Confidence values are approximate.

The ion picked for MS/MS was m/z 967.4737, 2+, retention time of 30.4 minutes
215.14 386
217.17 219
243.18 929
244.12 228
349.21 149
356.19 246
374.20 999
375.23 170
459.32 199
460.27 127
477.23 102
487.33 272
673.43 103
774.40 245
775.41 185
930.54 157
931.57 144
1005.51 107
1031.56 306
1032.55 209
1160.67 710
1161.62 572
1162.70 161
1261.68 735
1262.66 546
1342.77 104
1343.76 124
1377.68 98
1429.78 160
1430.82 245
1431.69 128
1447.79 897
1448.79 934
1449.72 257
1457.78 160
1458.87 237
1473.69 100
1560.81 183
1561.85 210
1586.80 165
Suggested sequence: EIMIWTETRPTVQNES
Confidence in the match: 99%
Calculated mass: 1932.9251 Da
Mass error: +4.0 ppm
Explained intensity: 76%
Bonds covered: 8 of 15
Protein match: Uncharacterized protein (Nmar_1704, A9A2S3)
Observed mass: 1932.933 Da
Residues the ladder does not order: E1-I2, T6-E7, R9-V12, N14-S16
What each peak is:
215.14 → a2
217.17 → y2-H2O
243.18 → b2
349.21 → y3
356.19 → b3-H2O
374.20 → b3
375.23 → b3 isotope
459.32 → a4
477.23 → y4
487.33 → b4
673.43 → b5
774.40 → y7 or b6
930.54 → y8
1031.56 → y9
1032.55 → y9 isotope
1160.67 → y10 or b9
1261.68 → y11
1262.66 → y11 isotope
1429.78 → a12 or y12-H2O
1447.79 → y12
1448.79 → y12 isotope
1457.78 → b12
1560.81 → y13
1561.85 → y13 isotope

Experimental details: The biological source of the sample is Nitrosopumilus maritimus SCM1. Peptides were generated by digestion with trypsin. Instrument = Orbitrap Fusion. Fragments were measured at unit resolution, so match them within 0.5 m/z.